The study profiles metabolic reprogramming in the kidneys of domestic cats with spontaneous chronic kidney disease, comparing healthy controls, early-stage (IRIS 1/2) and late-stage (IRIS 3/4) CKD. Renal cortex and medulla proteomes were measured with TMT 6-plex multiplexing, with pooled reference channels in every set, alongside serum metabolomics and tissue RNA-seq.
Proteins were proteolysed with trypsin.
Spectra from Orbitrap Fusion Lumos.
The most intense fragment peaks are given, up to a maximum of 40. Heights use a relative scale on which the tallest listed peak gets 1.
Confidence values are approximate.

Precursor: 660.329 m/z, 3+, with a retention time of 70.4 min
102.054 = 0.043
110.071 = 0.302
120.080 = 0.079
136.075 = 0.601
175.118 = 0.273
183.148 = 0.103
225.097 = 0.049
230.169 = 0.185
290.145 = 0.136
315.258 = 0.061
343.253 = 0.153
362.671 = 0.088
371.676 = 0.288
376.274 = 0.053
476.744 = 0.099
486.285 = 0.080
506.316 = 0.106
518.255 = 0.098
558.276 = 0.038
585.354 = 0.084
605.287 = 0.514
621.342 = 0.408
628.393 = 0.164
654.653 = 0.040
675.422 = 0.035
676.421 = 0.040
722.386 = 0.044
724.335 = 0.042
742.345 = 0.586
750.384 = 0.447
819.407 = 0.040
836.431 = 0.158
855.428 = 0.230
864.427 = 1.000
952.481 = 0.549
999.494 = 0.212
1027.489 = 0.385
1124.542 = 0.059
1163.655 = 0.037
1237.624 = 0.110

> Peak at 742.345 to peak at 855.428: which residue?
With a residue mass of 113.084, leucine or isoleucine (L/I) matches the gap of 113.083.

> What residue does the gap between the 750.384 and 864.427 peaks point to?
Subtraction gives 114.043, which matches the residue mass of asparagine (N) (114.043).

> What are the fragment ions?
175.118 is y1 | 290.145 is y2 | 518.255 is y4 | 605.287 is y5 | 742.345 is y6 | 371.676 is y6^2 | 855.428 is y7 | 952.481 is y8 | 476.744 is y8^2 | 558.276 is y9^2 | 343.253 is b1 | 506.316 is b2 | 621.342 is b3 | 750.384 is b4 | 864.427 is b5 | 1027.489 is b6 | 1124.542 is b7 | 1237.624 is b8 | 724.335 is y6-H2O | 362.671 is y6-H2O^2 | 315.258 is a1 | 722.386 is a4 | 836.431 is a5 | 999.494 is a6 | 654.653 is precursor-NH3^3 | 225.097 is int(HS) | 102.054 is imm. E | 110.071 is imm. H | 136.075 is imm. Y | 230.169 is cleaved tag

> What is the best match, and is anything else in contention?
* (tmt)-LYDENYPIHSVEDR, probability 0.99

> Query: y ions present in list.
y1, y2, y4, y5, y6, y7, y8 and y9.